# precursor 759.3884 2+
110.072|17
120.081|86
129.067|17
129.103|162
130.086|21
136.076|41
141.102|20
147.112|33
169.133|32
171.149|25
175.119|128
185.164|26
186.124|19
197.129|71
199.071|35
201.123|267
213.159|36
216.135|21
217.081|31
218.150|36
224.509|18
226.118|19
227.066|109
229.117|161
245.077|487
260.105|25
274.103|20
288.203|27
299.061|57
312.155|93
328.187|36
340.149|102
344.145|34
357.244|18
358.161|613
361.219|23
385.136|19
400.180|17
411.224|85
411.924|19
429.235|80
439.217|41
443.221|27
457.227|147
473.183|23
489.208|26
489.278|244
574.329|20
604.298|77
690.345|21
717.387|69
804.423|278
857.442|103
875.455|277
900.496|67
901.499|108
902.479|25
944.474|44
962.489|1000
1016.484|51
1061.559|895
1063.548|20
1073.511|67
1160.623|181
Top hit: EDLVVSASLDQSVR
Assignment confidence: strong
Modifications: none | Chemical formula: C63H108N18O25 | Precursor error: -7.3 ppm | Intensity explained: 78% | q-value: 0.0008 | Observed mass: 1516.762 Da | Order not fixed by the main ion series: E1-D2, S12-V13
Fragment matches: [(175.12, "y1"), (361.22, "y3"), (489.28, "y4"), (604.30, "y5"), (717.39, "y6"), (804.42, "y7"), (875.46, "y8"), (962.49, "y9"), (1061.56, "y10"), (1160.62, "y11"), (245.08, "b2"), (358.16, "b3"), (457.23, "b4"), (857.44, "y8-H2O"), (944.47, "y9-H2O"), (227.07, "b2-H2O"), (340.15, "b3-H2O"), (439.22, "b4-H2O"), (217.08, "a2"), (429.24, "a4"), (185.16, "internal LV-CO"), (201.12, "internal SL"), (213.16, "internal LV"), (229.12, "internal DL"), (328.19, "internal DLV")]

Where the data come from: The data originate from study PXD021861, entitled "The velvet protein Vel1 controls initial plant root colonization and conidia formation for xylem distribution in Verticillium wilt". Sample origin: Verticillium dahliae JR2. Conditions of this sample: strain: JR2; material: mycelium; medium: potato dextrose medium; time: 72 h growth; extract: GFP-Trap affinity pull-down. Digestion was done with trypsin. Note that the instrument was Q Exactive HF. Peaks come from MaxQuant's processed lists, in which most multiply charged fragments are given as 1+.